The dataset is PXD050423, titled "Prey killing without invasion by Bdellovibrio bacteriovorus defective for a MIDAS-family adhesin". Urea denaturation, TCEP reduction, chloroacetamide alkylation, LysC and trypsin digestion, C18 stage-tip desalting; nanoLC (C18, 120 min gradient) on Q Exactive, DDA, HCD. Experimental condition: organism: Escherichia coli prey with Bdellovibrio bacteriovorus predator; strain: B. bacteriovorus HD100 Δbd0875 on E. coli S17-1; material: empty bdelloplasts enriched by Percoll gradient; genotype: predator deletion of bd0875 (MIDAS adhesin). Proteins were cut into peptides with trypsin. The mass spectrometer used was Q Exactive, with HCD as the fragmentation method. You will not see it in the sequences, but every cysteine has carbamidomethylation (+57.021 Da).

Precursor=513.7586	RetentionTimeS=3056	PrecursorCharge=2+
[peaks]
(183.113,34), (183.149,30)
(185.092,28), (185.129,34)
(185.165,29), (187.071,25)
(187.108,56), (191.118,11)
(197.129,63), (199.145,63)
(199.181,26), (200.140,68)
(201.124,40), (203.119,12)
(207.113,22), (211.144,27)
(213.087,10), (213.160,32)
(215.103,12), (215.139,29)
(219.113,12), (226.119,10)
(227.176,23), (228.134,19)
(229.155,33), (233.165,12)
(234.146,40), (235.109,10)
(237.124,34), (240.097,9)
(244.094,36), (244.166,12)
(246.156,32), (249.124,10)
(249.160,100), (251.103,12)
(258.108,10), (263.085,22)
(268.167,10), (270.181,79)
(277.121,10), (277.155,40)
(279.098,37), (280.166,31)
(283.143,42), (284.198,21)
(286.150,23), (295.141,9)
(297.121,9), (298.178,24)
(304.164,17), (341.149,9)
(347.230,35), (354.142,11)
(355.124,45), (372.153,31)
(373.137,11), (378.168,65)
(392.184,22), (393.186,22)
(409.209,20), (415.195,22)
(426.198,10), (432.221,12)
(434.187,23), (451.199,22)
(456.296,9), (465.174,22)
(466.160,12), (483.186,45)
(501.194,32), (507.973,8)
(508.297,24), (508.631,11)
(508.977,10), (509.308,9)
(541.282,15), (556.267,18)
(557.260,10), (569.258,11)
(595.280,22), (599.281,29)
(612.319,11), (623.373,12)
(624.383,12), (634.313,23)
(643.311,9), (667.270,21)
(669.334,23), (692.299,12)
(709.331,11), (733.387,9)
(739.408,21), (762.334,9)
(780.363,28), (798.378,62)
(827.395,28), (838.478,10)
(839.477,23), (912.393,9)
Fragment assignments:
mz,ion
229.16,y2 +LP
187.07,b2 +EG
258.11,b3 +A
373.14,b4 +D
501.19,b5 +Q
211.14,y2-H2O
240.10,b3-H2O
355.12,b4-H2O
483.19,b5-H2O
667.27,b7-H2O
780.36,b8-H2O
Likeliest peptide: EGADQPSILP 0.90
PTMs: none
Monoisotopic mass: 1025.5029 Da
Mass error: -0.3 ppm
Intensity explained: 12%
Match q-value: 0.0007